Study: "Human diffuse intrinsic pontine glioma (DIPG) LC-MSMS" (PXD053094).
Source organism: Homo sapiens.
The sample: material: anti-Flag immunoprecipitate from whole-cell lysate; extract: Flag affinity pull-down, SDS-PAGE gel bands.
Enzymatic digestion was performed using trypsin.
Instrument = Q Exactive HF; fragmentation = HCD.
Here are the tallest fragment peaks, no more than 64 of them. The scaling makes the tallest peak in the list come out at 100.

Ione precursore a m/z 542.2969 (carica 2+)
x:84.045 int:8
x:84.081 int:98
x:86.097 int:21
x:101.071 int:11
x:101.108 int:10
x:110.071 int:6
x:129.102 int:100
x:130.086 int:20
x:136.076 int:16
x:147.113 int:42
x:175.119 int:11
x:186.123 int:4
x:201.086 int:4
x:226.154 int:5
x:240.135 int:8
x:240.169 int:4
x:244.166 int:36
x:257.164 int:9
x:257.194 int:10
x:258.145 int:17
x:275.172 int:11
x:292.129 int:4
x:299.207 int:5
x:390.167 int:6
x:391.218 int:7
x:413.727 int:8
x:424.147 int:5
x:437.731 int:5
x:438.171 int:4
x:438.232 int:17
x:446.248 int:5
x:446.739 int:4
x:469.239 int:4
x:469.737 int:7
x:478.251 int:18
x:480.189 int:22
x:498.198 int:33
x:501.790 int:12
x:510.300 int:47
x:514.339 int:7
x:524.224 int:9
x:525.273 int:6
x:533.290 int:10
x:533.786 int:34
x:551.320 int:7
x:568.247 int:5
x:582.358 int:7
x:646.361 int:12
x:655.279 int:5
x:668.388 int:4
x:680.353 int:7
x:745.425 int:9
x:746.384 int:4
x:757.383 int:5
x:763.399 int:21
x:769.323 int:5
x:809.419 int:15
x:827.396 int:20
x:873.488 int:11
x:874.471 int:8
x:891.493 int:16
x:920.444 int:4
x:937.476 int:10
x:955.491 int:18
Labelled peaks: 84.045 [immonium E-18] | 84.081 [immonium K-17] | 86.097 [immonium L/I] | 101.071 [immonium Q] | 101.108 [a1] | 129.102 [y1-18] | 130.086 [y1-17] | 136.076 [immonium Y] | 147.113 [y1] | 240.169 [b2-17] | 257.194 [b2] | 258.145 [y2-17] | 275.172 [y2] | 390.167 [M(+15.99)EI internal] | 438.232 [y3] | 446.248 [y7-64(2+)] | 469.239 [b7(2+)] | 469.737 [y7-17(2+)] | 478.251 [y7(2+)] | 510.300 [parent-64(2+)] | 533.290 [parent-18(2+)] | 533.786 [parent-17(2+)] | 551.320 [y4] | 582.358 [b5-64] | 646.361 [b5] | 680.353 [y5] | 745.425 [b6-64] | 763.399 [y6-64] | 809.419 [b6] | 827.396 [y6] | 873.488 [b7-64] | 891.493 [y7-64] | 920.444 [b7-17] | 937.476 [b7] | 955.491 [y7]
Candidate peptides:
  KKM(+15.99)EIYQK: 99%
Calculated mass: 1082.5794 Da | Bonds covered: 7 of 7 | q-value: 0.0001 | Taxon: Homo sapiens | Observed mass: 1082.579 Da